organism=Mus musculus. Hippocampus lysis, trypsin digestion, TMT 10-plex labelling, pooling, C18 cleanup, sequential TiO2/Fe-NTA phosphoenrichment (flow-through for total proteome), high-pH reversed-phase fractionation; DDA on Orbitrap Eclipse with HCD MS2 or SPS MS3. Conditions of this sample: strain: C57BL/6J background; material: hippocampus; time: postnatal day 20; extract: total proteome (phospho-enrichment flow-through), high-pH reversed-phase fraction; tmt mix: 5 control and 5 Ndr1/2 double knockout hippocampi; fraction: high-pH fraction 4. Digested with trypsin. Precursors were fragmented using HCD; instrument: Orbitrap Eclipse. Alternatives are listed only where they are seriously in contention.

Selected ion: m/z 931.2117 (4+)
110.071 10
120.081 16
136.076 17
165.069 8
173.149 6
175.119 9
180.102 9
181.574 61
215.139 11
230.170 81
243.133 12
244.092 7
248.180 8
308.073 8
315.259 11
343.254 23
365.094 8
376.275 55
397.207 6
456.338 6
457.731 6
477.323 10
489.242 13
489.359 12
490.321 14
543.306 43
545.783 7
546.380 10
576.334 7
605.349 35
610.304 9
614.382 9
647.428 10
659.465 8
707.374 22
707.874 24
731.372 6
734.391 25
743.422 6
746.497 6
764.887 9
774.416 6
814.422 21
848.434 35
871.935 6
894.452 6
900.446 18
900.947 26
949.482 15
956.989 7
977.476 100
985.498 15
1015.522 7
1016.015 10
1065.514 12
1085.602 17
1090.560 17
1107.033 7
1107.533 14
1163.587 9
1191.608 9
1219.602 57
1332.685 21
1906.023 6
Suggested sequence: (+229.16)-IFDENELELLM(+15.99)C(+57.02)GLGDVDVNDWREHTK(+229.16), very strong, 99%
PTMs: a TMT 6/10/11-plex tag on the N-terminus, oxidation on M11, carbamidomethylation on C12 and a TMT 6/10/11-plex tag on K27; Theoretical neutral mass: 3720.8169 Da; Mass error: +0.2 ppm; Intensity explained: 74%; Bond coverage: 22 of 26; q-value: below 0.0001; From protein: E3 ubiquitin-protein ligase NEDD4 (Nedd4, P46935); Observed mass: 3720.818 Da; Residues the ladder does not order: L10-M11, V19-D21, W22-R23
What each peak is: 110.071 -> immonium H, 120.081 -> immonium F, 215.139 -> internal-EL-CO, 230.170 -> whole tag, 243.133 -> internal-EL, 244.092 -> internal-EN, 308.073 -> internal-M(+15.99)C(+57.02), 315.259 -> a1, 343.254 -> b1, 365.094 -> internal-M(+15.99)C(+57.02)G, 376.275 -> y1, 477.323 -> y2, 490.321 -> b2, 543.306 -> y6^2+, 605.349 -> b3, 614.382 -> y3, 707.374 -> y9^2+, 707.874 -> y9^2+ 13C, 734.391 -> b4, 743.422 -> y4, 764.887 -> y10^2+, 814.422 -> y11^2+, 848.434 -> b5, 871.935 -> y12^2+, 900.446 -> y13^2+, 900.947 -> y13^2+ 13C, 949.482 -> a6, 956.989 -> y14^2+, 977.476 -> b6, 985.498 -> y15^2+, 1065.514 -> y16^2+, 1085.602 -> y6, 1090.560 -> b7, 1191.608 -> a8, 1219.602 -> b8, 1332.685 -> b9